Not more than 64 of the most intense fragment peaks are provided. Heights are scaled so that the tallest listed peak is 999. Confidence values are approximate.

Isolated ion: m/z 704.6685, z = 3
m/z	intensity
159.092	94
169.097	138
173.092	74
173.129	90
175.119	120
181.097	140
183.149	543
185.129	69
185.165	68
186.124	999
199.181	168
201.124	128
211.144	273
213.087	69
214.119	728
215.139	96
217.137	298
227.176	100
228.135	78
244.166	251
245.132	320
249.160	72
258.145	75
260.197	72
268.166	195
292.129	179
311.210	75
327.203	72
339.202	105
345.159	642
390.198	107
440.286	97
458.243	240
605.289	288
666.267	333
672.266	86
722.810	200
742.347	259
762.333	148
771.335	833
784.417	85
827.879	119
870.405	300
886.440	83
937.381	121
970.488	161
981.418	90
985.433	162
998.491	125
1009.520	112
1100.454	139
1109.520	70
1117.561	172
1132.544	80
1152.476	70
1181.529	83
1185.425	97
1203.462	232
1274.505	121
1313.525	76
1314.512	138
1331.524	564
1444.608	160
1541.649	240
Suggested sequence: NVMLLPLGACDDGAHSQNEK
How sure: 99%
Runners-up: none
Formula: C87H142N26O31S2
Monoisotopic mass: 2110.9776 Da
Precursor mass error: +2.9 ppm
Matched intensity: 73%
Neutral mass: 2110.984 Da
Fragment matches:
159.092	94	none
169.097	138	none
173.092	74	none
173.129	90	none
175.119	120	none
181.097	140	none
183.149	543	int LP-CO
185.129	69	none
185.165	68	none
186.124	999	a2+
199.181	168	int LL-CO
201.124	128	none
211.144	273	int LP
213.087	69	none
214.119	728	b2+
215.139	96	none
217.137	298	int ML-CO
227.176	100	int LL
228.135	78	none
244.166	251	none
245.132	320	int ML
249.160	72	none
258.145	75	y2-H2O+
260.197	72	none
268.166	195	int PLG
292.129	179	none
311.210	75	none
327.203	72	none
339.202	105	int PLGA
345.159	642	b3+
390.198	107	y3+
440.286	97	none
458.243	240	b4+
605.289	288	y5+
666.267	333	y13++
672.266	86	none
722.810	200	y14++
742.347	259	y6+
762.333	148	y15-H2O++
771.335	833	y15++
784.417	85	none
827.879	119	y16++
870.405	300	y8+
886.440	83	none
937.381	121	none
970.488	161	none
981.418	90	none
985.433	162	y9+
998.491	125	none
1009.520	112	none
1100.454	139	y10+
1109.520	70	none
1117.561	172	none
1132.544	80	none
1152.476	70	none
1181.529	83	none
1185.425	97	none
1203.462	232	y11+
1274.505	121	y12+
1313.525	76	y13-H2O+
1314.512	138	y13-NH3+
1331.524	564	y13+
1444.608	160	y14+
1541.649	240	y15+

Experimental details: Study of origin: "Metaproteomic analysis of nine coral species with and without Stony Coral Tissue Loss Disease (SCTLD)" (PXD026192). Recorded for this sample: organism: Meandrina meandrites; material: coral nubbin (tissue with skeleton). Proteolysis: trypsin. The peptides were measured on Orbitrap Fusion Lumos.